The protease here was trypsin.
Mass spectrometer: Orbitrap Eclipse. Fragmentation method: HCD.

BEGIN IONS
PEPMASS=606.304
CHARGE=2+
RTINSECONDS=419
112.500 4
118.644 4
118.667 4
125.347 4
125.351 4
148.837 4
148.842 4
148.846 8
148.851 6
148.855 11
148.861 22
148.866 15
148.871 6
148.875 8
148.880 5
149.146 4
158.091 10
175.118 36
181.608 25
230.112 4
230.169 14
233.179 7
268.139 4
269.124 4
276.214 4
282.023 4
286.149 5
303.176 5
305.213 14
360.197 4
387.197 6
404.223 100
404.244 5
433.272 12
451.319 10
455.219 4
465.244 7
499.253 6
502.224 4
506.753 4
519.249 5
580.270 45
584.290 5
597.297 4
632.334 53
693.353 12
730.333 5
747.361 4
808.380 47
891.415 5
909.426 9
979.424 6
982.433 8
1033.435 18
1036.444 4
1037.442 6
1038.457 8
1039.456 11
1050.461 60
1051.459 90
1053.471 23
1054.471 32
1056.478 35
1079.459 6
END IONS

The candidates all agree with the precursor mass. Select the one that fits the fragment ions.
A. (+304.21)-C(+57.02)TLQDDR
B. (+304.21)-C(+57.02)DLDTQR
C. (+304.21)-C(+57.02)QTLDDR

(+304.21)-C(+57.02)DLDTQR, candidate B.

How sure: 0.99
Explained peaks: 158.091 = y1-NH3, 175.118 = y1, 286.149 = y2-NH3, 303.176 = y2, 305.213 = whole tag, 387.197 = y3-NH3, 404.223 = y3, 465.244 = b1, 502.224 = y4-NH3, 519.249 = y4, 580.270 = b2, 597.297 = precursor-H2O++, 632.334 = y5, 693.353 = b3, 730.333 = y6-NH3, 747.361 = y6, 808.380 = b4, 891.415 = b5-H2O, 909.426 = b5